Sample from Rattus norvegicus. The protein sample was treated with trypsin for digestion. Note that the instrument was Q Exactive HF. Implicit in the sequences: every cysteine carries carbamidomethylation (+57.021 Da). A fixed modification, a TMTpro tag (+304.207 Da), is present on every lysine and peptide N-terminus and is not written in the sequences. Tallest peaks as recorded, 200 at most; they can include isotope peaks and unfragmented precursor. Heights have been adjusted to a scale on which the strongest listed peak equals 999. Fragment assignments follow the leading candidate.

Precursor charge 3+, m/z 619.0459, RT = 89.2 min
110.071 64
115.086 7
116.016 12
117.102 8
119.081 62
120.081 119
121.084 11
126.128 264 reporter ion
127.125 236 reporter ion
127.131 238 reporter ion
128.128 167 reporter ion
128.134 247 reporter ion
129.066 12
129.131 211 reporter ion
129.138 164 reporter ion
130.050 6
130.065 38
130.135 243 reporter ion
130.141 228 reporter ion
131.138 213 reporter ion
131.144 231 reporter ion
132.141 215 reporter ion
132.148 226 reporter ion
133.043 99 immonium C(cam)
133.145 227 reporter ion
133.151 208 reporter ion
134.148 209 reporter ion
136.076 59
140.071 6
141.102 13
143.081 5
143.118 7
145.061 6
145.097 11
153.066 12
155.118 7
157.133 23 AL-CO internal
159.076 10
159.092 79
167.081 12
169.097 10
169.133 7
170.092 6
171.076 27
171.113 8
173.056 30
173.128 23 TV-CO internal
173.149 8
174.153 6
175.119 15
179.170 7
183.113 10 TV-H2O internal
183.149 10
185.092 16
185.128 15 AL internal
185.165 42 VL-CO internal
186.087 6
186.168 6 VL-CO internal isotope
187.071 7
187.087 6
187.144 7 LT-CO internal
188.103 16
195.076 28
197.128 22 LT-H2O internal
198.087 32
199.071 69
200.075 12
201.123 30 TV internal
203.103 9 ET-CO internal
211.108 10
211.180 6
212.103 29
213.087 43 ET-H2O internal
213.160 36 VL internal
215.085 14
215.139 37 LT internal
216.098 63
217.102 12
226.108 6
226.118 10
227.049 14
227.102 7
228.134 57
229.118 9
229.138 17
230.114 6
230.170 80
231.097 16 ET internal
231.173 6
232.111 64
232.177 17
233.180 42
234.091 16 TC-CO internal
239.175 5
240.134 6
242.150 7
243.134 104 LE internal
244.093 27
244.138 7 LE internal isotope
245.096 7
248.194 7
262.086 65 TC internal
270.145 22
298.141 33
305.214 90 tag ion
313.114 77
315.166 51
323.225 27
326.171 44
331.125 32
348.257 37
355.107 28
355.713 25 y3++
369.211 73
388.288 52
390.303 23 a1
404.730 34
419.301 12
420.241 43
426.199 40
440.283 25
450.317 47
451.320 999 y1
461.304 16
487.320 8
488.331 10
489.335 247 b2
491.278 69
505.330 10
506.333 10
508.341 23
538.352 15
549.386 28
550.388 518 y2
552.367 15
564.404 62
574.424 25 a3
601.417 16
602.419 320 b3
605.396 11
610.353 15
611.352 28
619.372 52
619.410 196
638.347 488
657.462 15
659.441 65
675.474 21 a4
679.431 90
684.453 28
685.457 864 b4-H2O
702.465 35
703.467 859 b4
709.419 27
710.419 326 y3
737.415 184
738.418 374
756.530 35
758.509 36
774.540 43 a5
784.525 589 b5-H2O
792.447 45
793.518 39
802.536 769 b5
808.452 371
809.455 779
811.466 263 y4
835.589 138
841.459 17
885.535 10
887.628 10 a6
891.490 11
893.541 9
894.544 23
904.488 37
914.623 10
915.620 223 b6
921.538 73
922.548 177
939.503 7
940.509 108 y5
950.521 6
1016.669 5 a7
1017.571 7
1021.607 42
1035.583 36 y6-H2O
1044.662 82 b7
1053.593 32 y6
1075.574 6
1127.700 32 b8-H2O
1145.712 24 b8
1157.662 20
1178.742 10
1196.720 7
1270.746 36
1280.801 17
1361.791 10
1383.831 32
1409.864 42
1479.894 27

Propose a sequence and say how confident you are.
LALTVLETCVK
Est. probability: 99%
Lower-ranked matches: none found